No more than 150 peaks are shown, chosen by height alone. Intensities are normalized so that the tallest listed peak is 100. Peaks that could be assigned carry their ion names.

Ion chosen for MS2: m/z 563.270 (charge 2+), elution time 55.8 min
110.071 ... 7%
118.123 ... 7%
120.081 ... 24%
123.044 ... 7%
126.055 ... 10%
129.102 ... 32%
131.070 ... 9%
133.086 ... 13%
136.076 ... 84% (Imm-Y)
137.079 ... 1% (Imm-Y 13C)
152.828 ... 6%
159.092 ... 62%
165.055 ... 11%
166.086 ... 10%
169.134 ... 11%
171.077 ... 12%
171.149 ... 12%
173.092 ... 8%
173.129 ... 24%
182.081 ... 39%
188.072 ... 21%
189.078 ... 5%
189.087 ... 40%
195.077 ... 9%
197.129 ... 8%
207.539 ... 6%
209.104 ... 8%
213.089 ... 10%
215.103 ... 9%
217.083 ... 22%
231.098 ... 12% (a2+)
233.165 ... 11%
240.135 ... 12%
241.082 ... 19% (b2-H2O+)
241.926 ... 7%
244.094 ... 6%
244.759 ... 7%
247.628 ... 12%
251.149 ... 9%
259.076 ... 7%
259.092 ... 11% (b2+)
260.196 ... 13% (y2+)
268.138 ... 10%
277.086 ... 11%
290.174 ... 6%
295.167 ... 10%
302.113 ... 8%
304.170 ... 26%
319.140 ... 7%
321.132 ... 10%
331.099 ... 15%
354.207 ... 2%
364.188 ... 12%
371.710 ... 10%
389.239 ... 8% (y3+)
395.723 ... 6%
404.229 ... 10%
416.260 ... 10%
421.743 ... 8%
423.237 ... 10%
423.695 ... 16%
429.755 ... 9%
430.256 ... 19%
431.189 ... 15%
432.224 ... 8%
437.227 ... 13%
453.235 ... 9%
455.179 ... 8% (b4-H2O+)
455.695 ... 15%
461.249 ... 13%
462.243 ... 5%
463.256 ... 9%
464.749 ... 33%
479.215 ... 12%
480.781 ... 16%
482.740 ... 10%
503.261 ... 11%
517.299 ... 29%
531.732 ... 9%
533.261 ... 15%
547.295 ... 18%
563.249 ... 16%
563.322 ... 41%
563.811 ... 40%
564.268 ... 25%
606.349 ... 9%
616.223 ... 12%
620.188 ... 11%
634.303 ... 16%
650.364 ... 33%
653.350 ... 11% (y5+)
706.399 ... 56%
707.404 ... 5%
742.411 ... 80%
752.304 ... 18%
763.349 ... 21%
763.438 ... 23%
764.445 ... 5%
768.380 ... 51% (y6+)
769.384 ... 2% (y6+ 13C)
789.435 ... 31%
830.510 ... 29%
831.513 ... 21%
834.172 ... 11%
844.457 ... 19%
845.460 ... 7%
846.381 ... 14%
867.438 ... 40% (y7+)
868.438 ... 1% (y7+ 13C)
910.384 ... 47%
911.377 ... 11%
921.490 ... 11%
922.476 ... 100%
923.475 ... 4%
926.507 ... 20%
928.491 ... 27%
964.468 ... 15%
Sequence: EEVDYTEKL - 90%
Modified residues: none; Molecular formula: C49H76N10O20; Calculated mass: 1124.5237 Da; Share of listed intensity explained: 13%; Cleavages seen: 5 of 8; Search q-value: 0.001; Species: Homo sapiens; Order not fixed by the main ion series: Y5-T6, K8-L9
Further peaks fit a co-eluting peptide: SEM[+15.9949]EMAHLY [z=2] - y1+ 182.081, b2+ 217.083, y2+ 295.167, y3+ 432.224, y4+ 503.261, y5+ 634.303, y7+ 910.384

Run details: Origin (species): Homo sapiens. Recorded for this sample: material: primary tumor tissue (sigmoid colon); clinical group: colon adenocarcinoma; extract: HLA class I peptides (W6/32 immunoprecipitation). Measurement was carried out with no protease digestion. The experiment used Orbitrap Ascend as its mass spectrometer.